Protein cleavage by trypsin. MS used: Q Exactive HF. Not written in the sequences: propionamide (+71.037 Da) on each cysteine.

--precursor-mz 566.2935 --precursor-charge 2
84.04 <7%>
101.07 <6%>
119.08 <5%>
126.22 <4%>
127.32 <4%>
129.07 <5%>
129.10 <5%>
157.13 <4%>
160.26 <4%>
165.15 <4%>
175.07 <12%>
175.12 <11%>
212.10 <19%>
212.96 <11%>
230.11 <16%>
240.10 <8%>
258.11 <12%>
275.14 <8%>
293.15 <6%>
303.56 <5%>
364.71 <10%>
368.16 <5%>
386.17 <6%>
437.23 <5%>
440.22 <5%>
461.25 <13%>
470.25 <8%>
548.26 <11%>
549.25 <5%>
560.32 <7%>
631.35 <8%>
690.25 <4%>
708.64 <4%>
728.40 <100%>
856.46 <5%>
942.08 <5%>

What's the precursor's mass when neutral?
It comes to 1130.572 Da, via (m/z − 1.00728) × 2.

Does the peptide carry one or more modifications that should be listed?
Negative.

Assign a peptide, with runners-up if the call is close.
SSTQPAVSQAR - almost certain, 99%

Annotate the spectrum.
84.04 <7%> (Q-NH3 immonium)
101.07 <6%> (Q immonium)
119.08 <5%> (n/a)
126.22 <4%> (n/a)
127.32 <4%> (n/a)
129.07 <5%> (n/a)
129.10 <5%> (n/a)
157.13 <4%> (n/a)
160.26 <4%> (n/a)
165.15 <4%> (n/a)
175.07 <12%> (b2)
175.12 <11%> (y1)
212.10 <19%> (internal TQ-H2O)
212.96 <11%> (n/a)
230.11 <16%> (internal TQ)
240.10 <8%> (n/a)
258.11 <12%> (b3-H2O)
275.14 <8%> (n/a)
293.15 <6%> (n/a)
303.56 <5%> (n/a)
364.71 <10%> (y7(2+))
368.16 <5%> (n/a)
386.17 <6%> (b4-H2O)
437.23 <5%> (n/a)
440.22 <5%> (n/a)
461.25 <13%> (y4)
470.25 <8%> (y9-H2O(2+))
548.26 <11%> (n/a)
549.25 <5%> (n/a)
560.32 <7%> (y5)
631.35 <8%> (y6)
690.25 <4%> (n/a)
708.64 <4%> (n/a)
728.40 <100%> (y7)
856.46 <5%> (y8)
942.08 <5%> (n/a)

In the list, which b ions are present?
b2.

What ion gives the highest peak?
The peak at m/z 728.40 comes from y7, that is, the last 7 residues (PAVSQAR), charge 1+.

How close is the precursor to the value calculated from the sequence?
Error in ppm: +3.9 (calculated m/z 566.2913).